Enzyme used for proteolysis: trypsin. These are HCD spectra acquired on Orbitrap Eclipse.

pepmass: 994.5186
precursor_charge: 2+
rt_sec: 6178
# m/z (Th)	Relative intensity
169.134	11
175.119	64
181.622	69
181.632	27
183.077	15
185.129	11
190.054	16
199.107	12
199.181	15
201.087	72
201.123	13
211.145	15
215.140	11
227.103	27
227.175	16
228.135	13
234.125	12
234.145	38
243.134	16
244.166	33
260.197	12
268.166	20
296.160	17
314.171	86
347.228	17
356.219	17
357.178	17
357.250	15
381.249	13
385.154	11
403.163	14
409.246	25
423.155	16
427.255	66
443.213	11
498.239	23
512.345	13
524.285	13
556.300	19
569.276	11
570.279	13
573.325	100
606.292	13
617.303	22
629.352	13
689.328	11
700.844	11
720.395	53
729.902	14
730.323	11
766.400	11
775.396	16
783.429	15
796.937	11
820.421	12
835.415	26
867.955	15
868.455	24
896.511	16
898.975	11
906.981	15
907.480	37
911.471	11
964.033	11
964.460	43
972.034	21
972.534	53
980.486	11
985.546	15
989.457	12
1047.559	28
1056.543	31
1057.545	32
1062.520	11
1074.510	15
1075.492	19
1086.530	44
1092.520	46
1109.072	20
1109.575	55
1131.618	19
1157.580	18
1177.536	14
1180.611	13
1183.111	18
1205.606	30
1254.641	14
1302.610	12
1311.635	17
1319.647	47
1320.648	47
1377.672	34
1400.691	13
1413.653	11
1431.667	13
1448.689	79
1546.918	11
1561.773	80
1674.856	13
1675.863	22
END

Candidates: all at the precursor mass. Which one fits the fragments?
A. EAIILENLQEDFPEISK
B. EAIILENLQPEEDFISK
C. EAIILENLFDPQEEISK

A. b and y ion matches: 17 for A, 14 for B and 13 for C.

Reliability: confident, 99%
Ions assigned: 183.08 = b2-H2O, 185.13 = AI internal, 199.11 = PE-CO internal, 199.18 = II-CO internal, 201.09 = b2, 201.12 = IS internal, 215.14 = LE-CO internal, 227.10 = PE internal, 227.18 = II internal, 228.14 = NL internal, 234.15 = y2, 243.13 = LE internal, 296.16 = b3-H2O, 314.17 = b3, 347.23 = y3, 356.22 = ILE internal, 357.18 = LEN internal, 409.25 = b4-H2O, 427.26 = b4, 556.30 = y5-NH3, 573.33 = y5, 720.40 = y6, 766.40 = b7-NH3, 783.43 = b7, 835.42 = y7, 896.51 = b8, 964.46 = y8, 1074.51 = y9-H2O, 1075.49 = y9-NH3, 1092.52 = y9, 1205.61 = y10, 1302.61 = y11-NH3, 1319.65 = y11, 1320.65 = y11+i, 1431.67 = y12-NH3, 1448.69 = y12, 1561.77 = y13, 1674.86 = y14, 1675.86 = y14+i